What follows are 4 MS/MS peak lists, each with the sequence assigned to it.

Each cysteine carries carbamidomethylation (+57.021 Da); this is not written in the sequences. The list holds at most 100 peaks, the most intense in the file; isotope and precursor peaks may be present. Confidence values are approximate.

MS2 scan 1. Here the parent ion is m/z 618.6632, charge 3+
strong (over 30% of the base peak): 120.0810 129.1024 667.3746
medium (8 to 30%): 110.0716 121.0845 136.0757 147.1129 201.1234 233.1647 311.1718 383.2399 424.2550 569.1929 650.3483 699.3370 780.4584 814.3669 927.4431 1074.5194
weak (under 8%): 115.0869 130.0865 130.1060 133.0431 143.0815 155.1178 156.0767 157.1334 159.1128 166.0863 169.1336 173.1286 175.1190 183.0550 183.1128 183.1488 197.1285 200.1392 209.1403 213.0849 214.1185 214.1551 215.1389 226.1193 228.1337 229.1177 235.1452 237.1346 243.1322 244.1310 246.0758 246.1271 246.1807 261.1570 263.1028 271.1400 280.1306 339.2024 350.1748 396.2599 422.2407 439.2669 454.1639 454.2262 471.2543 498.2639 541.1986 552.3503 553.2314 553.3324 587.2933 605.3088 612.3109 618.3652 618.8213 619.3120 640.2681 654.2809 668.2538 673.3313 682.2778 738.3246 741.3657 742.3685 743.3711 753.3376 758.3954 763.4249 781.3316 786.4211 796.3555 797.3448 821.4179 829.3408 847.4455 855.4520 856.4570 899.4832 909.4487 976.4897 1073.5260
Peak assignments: y1 +K = 147.1129; y2 +V = 246.1807; y3 +H = 383.2399; y4 +D = 498.2639; y5 +N = 612.3109; y6 +S = 699.3370; y6^2+ = 350.1748; y7 +D = 814.3669; y8 +L = 927.4431; y9 +F = 1074.5194; b2 +DL = 229.1177; b5 +KPV = 553.3324; b6 +N = 667.3746; b7 +I = 780.4584; y1-H2O = 129.1024; y1-NH3 = 130.0865; y7-H2O = 796.3555; y7-NH3 = 797.3448; y8-H2O = 909.4487; b3-H2O = 339.2024; b6-NH3 = 650.3483; b7-NH3 = 763.4249; a2 = 201.1234; PV-CO internal = 169.1336; PV internal = 197.1285; NI-CO internal = 200.1392; HV-CO internal = 209.1403; VN internal = 214.1185; NI internal = 228.1337; IF-CO internal = 233.1647; HV internal = 237.1346; IF internal = 261.1570; PVN internal = 311.1718; PVNI internal = 424.2550; KPVN internal = 439.2669; SNDH internal = 454.1639; immonium H = 110.0716; immonium F = 120.0810; immonium F iso1 = 121.0845; y1-H2O iso1 = 130.1060
Proposed peptide: DLKPVNIFLDSNDHVK - 99%
Monoisotopic mass: 1852.9683 Da | Explained intensity: 69% | Backbone bonds with an ion: 12 of 15 | Measured neutral mass: 1852.968 Da

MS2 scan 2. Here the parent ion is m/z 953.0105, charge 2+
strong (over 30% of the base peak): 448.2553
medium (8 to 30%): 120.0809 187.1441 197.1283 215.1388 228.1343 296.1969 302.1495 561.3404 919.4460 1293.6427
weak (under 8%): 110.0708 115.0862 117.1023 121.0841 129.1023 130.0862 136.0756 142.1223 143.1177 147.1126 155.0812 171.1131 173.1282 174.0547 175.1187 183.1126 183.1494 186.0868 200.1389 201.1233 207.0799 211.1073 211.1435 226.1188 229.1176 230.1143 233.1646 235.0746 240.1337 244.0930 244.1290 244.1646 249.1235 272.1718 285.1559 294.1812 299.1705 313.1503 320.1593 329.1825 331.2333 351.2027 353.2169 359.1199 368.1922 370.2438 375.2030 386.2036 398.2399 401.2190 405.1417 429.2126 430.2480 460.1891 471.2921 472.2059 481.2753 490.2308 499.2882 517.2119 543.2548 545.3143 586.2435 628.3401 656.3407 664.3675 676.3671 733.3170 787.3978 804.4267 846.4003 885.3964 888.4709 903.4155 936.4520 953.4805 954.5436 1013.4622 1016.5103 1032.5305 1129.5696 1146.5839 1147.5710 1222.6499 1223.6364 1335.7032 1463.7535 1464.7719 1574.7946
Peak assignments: y1 +K = 147.1126; y2 +F = 294.1812; y3 +G = 351.2027; y4 +P = 448.2553; y5 +I = 561.3404; y6 +D = 676.3671; y7 +Q = 804.4267; y8 +D = 919.4460; y9 +L = 1032.5305; y10 +N = 1146.5839; y11 +F = 1293.6427; y13 +GL = 1463.7535; b2 +IT = 215.1388; b5 +VQG = 499.2882; y1-H2O = 129.1023; y1-NH3 = 130.0862; y4-H2O = 430.2480; y7-NH3 = 787.3978; y14-NH3 = 1574.7946; b2-H2O = 197.1283; b3-H2O = 296.1969; b5-H2O = 481.2753; a2 = 187.1441; a5 = 471.2921; GL-CO internal = 143.1177; PG internal = 155.0812; GL internal = 171.1131; TV-CO internal = 173.1282; TV-H2O internal = 183.1126; IP-CO internal = 183.1494; QG internal = 186.0868; VQ-CO internal = 200.1389; TV internal = 201.1233; IP internal = 211.1435; VQ internal = 228.1343; LD internal = 229.1176; DQ internal = 244.0930; VQG internal = 285.1559; QGL internal = 299.1705; PGF internal = 302.1495; TVQ internal = 329.1825; DQD internal = 359.1199; LFN internal = 375.2030; TVQG internal = 386.2036; VQGL internal = 398.2399; LDQD internal = 472.2059; FNLD internal = 490.2308; immonium F = 120.0809; immonium F iso1 = 121.0841
Proposed peptide: ITVQGLFNLDQDIPGFK - 99%
Monoisotopic mass: 1904.0044 Da | Explained intensity: 74% | Backbone bonds with an ion: 14 of 16 | Measured neutral mass: 1904.006 Da

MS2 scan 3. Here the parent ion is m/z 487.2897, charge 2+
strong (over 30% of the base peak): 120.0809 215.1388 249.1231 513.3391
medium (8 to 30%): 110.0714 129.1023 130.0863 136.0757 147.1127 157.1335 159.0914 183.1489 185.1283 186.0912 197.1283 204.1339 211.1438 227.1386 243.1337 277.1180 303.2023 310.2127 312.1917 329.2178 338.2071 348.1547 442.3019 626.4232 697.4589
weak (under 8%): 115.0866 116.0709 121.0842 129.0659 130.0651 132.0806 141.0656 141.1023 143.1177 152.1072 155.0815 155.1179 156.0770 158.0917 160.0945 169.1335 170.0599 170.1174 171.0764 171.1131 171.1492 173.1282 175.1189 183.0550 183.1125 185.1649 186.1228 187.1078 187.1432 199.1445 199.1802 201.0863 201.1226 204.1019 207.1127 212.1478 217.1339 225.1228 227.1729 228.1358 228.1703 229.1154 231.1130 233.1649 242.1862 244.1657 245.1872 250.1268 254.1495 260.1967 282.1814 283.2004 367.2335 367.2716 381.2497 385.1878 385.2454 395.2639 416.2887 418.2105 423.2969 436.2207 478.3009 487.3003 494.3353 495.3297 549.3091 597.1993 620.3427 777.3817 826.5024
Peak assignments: y1 +K = 147.1127; y2 +G = 204.1339; y3 +V = 303.2023; y4 +L = 416.2887; y5 +P = 513.3391; y6 +L = 626.4232; y7 +A = 697.4589; y8 +E = 826.5024; b2 +FE = 277.1180; b3 +A = 348.1547; y1-H2O = 129.1023; y1-NH3 = 130.0863; y2-H2O = 186.1228; y2-NH3 = 187.1078; a2 = 249.1231; AL-CO internal = 157.1335; LP-CO internal = 183.1489; AL internal = 185.1283; EA internal = 201.0863; LP internal = 211.1438; ALP internal = 282.1814; PLV internal = 310.2127; PLVG internal = 367.2335; ALPL internal = 395.2639; LPLV internal = 423.2969; immonium F = 120.0809; immonium F iso1 = 121.0842; LP internal iso1 = 212.1478; a2 iso1 = 250.1268
Proposed peptide: FEALPLVGK - 99%
Monoisotopic mass: 972.5644 Da | Explained intensity: 57% | Backbone bonds with an ion: 8 of 8 | Measured neutral mass: 972.565 Da

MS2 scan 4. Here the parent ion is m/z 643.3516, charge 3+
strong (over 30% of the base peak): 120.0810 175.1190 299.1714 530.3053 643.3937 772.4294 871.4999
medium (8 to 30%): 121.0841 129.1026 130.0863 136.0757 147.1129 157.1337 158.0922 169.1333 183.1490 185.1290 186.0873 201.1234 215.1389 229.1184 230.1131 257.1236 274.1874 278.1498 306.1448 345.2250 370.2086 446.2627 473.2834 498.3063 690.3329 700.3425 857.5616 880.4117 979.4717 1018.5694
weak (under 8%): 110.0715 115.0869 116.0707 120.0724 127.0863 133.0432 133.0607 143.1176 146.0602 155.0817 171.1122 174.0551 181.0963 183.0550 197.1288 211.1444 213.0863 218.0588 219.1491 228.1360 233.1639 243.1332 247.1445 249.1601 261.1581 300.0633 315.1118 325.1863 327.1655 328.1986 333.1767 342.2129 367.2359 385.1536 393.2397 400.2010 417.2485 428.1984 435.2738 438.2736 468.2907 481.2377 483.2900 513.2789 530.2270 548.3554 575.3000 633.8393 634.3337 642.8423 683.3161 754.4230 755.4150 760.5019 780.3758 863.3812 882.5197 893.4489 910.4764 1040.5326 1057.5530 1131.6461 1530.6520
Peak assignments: y1 +R = 175.1190; y2 +V = 274.1874; y3 +A = 345.2250; y4 +Q = 473.2834; y5 +G = 530.3053; y7 +EL = 772.4294; y8 +V = 871.4999; y9 +F = 1018.5694; y10 +L = 1131.6461; b2 +AL = 185.1290; b3 +N = 299.1714; b4 +A = 370.2086; b5 +L = 483.2900; b7 +CG = 700.3425; b9 +PL = 910.4764; b10 +F = 1057.5530; y1-NH3 = 158.0922; y3-NH3 = 328.1986; y5-NH3 = 513.2789; y7-H2O = 754.4230; b7-NH3 = 683.3161; b8-NH3 = 780.3758; b9-NH3 = 893.4489; b10-NH3 = 1040.5326; a2 = 157.1337; a4 = 342.2129; GP-CO internal = 127.0863; LG-CO internal = 143.1176; GP internal = 155.0817; LG internal = 171.1122; PL-CO internal = 183.1490; NA internal = 186.0873; VE-CO internal = 201.1234; PL internal = 211.1444; EL-CO internal = 215.1389; CG internal = 218.0588; FV-CO internal = 219.1491; LN internal = 228.1360; VE internal = 229.1184; LF-CO internal = 233.1639; EL internal = 243.1332; FV internal = 247.1445; GQA internal = 257.1236; LF internal = 261.1581; CGP internal = 315.1118; LCGP internal = 428.1984; immonium F = 120.0810; immonium C(cam) = 133.0432; immonium F iso1 = 121.0841
Proposed peptide: ALNALCGPLFVELGQAVR - 99%
Monoisotopic mass: 1927.0350 Da | Explained intensity: 64% | Backbone bonds with an ion: 14 of 17 | Measured neutral mass: 1927.033 Da

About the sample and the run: Species listed for the study: Spodoptera frugiperda and Trichoplusia ni. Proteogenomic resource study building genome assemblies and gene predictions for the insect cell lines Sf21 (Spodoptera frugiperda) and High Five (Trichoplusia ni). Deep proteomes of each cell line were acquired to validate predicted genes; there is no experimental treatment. The sample was digested using trypsin. Processing: isotope clusters collapsed and converted to charge 1; other peaks left as measured.